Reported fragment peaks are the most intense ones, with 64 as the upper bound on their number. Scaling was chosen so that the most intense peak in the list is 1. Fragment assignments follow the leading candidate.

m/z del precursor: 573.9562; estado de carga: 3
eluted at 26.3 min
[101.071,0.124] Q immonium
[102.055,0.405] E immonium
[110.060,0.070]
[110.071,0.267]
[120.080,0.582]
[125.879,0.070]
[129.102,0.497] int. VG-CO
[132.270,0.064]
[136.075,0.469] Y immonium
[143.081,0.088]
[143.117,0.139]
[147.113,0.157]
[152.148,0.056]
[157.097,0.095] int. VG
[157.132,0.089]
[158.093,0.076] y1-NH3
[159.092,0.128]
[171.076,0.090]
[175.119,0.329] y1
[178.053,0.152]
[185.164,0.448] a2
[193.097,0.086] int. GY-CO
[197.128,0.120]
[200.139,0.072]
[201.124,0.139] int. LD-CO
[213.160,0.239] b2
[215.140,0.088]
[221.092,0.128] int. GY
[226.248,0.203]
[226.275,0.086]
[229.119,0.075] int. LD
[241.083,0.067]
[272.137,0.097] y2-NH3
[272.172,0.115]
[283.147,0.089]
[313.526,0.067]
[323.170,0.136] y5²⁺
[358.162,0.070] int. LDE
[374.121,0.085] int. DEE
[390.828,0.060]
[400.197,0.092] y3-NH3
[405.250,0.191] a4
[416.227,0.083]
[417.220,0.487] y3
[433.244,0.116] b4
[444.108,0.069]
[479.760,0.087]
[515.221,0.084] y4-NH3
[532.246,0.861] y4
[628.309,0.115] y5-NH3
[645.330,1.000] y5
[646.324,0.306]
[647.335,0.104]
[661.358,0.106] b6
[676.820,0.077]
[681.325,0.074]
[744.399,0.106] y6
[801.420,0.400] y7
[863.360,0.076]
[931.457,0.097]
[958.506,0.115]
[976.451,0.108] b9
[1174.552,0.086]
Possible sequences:
1. IVGYLDEEGVLDQNR (0.99)
Modifications: none; Chemical formula: C74H118N20O27; Theoretical neutral mass: 1718.8475 Da; Error: -0.4 ppm; Bond coverage: 9 of 14; Observed mass: 1718.847 Da; Order not shown by the fragments: I1-V2, G3-Y4, L5-D6, Q13-N14

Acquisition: Enzyme used for proteolysis: trypsin. Source instrument: Orbitrap Exploris 480.